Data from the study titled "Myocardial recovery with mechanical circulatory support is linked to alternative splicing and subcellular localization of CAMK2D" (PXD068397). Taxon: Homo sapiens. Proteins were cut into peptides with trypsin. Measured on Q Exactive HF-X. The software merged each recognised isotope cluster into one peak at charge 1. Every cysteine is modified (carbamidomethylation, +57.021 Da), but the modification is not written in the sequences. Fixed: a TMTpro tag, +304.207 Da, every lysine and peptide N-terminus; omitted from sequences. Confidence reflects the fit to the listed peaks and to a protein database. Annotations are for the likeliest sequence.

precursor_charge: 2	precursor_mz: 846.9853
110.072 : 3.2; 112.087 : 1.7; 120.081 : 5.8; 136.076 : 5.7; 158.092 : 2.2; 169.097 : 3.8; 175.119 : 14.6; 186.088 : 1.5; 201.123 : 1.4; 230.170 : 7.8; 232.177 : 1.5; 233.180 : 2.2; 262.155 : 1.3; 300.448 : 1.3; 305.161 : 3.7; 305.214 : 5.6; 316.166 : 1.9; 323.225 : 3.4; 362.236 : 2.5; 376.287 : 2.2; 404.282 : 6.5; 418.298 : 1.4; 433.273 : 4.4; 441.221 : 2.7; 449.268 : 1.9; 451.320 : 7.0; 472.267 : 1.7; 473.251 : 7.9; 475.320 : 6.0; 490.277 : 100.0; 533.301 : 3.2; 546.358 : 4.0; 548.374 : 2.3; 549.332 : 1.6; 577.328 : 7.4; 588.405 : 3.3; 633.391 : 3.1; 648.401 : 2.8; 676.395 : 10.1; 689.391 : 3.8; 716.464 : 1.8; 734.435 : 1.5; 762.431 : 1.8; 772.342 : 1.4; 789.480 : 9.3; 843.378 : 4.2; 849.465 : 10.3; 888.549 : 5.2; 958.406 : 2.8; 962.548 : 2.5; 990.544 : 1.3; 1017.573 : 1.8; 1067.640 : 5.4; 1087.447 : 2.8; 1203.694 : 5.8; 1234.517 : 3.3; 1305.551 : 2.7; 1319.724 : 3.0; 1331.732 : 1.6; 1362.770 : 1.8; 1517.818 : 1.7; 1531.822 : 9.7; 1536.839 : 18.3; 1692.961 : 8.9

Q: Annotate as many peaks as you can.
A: {"175.119": "y1+", "490.277": "y4+", "1017.573": "y9+", "1331.732": "y12+", "362.236": "b1+", "449.268": "b2+", "577.328": "b3+", "676.395": "b4+", "789.480": "b5+", "888.549": "b6+", "1203.694": "b9+", "158.092": "y1-NH3+", "305.161": "y2-NH3+", "472.267": "y4-H2O+", "473.251": "y4-NH3+", "549.332": "a3+", "648.401": "a4+", "1692.961": "precursor+", "169.097": "PA internal", "201.123": "VT internal", "316.166": "PAF internal", "112.087": "immonium R-NH3", "120.081": "immonium F", "305.214": "whole tag"}

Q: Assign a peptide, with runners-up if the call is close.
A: GSQVLVTVDPAFR, 0.99

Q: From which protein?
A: Pyruvate kinase PKLR (PKLR, P30613), residues 180 to 192.

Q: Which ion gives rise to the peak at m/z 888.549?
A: m/z 888.549 = b6+; the first 6 residues (GSQVLV), charge 1+.